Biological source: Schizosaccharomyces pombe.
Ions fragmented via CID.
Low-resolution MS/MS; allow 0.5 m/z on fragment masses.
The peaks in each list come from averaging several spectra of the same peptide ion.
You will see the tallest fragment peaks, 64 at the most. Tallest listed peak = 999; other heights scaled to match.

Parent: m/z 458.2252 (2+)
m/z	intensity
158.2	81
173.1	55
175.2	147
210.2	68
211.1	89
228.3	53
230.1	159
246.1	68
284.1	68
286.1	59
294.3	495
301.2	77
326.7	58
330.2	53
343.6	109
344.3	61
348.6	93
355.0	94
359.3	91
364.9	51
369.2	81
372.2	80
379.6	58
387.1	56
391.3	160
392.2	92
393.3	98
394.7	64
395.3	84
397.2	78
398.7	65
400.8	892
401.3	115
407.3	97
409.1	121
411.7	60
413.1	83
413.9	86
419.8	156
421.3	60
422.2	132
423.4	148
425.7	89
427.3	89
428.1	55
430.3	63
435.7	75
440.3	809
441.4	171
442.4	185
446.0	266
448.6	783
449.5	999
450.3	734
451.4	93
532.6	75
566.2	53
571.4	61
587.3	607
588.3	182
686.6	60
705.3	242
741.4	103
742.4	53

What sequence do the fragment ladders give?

With a charge of 2+, the precursor at m/z 458.2252 amounts to 914.436 Da as a neutral molecule.

y ions: C-terminus first, starting mass water plus a proton (19.018):
y1 175.2: +156.2 = R
y2 246.1: +70.9 = A
y3 393.3: +147.2 = F
y4 450.3: +57.0 = G
y5 587.3: +137.0 = H
Whole peptide (MH+) minus the last y ion: 328.1 = an unread stretch

b series, N-terminal end first, starting from the mass of a proton (1.007):
b2 173.1: +172.1 = possibly A + T, or D + G (order not shown)
b3 230.1: +57.0 = G
b(n) 741.4: +511.3 = an unread stretch
MH+ - H2O - last b ion: 156.0 = R

Between the cleavages of b 230.1 and y 587.3, by the precursor mass: 99.1 = V

These singly charged ions give only part of the sequence: [gap 172.1]GVHGFAR.

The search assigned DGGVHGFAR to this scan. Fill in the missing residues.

- DG: calculated 172.048, observed 172.1
Its calculated mass is 914.436 Da, and the precursor gives 914.436.

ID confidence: firm
Labelled peaks: 173.1 (b2); 175.2 (y1); 230.1 (b3); 246.1 (y2); 294.3 (y5++); 301.2 (a4); 393.3 (y3); 400.8 (y8++); 449.5 (prec-H2O++); 450.3 (y4); 451.4 (y4 M+1); 587.3 (y5); 588.3 (y5 M+1); 741.4 (b8); 742.4 (b8 M+1)